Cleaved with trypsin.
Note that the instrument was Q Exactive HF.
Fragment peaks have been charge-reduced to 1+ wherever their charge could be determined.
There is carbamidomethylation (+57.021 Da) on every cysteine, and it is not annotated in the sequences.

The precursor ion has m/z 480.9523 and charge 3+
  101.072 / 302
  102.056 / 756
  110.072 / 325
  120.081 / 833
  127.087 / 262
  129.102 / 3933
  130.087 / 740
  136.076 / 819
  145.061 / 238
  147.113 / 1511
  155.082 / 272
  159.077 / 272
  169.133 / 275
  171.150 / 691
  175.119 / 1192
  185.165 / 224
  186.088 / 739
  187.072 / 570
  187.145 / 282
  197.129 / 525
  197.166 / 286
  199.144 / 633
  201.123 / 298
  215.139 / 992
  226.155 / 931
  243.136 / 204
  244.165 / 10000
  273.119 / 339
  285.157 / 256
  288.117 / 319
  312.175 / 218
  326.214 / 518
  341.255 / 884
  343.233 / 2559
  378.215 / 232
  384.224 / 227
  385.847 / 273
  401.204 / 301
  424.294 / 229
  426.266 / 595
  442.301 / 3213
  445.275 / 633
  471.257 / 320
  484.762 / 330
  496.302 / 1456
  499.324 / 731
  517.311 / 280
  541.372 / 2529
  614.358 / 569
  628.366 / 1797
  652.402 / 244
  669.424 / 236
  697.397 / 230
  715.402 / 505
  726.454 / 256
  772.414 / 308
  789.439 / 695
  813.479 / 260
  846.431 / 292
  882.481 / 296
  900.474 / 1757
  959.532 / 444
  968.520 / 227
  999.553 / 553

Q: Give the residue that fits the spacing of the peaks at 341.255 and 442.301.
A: Delta = 101.046; match: threonine (T) (residue mass 101.048).

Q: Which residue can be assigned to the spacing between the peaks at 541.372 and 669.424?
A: It works out to 128.052, which fits glutamine (Q) (residue mass 128.059).

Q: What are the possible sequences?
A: KVLTGESGQVVVPK 0.99

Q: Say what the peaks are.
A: 101.072 is immonium Q | 102.056 is immonium E | 129.102 is y1-H2O | 130.087 is y1-NH3 | 145.061 is int. SG | 147.113 is y1 | 159.077 is int. TG | 169.133 is int. VP-CO | 171.150 is int. VV-CO | 186.088 is int. GQ | 187.072 is int. GE | 187.145 is int. LT-CO | 197.129 is int. VP | 199.144 is int. VV | 215.139 is int. LT | 226.155 is y2-H2O | 244.165 is y2 | 273.119 is int. SGQ | 285.157 is int. GQV | 288.117 is int. TGE | 326.214 is y3-NH3 | 341.255 is b3 | 343.233 is y3 | 384.224 is int. GQVV | 401.204 is int. LTGE | 424.294 is b4-H2O | 442.301 is b4 | 499.324 is b5 | 541.372 is y5 | 628.366 is b6 | 652.402 is y6-NH3 | 669.424 is y6 | 697.397 is b7-H2O | 715.402 is b7 | 726.454 is y7 | 772.414 is b8 | 813.479 is y8 | 882.481 is b9-H2O | 900.474 is b9 | 999.553 is b10

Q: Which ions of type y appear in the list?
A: y1, y2, y3, y5, y6, y7 and y8.

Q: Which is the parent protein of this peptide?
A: Short-chain dehydrogenase/reductase 3 (SMACR_00403, A0A8S8ZT42), residues 301 to 314.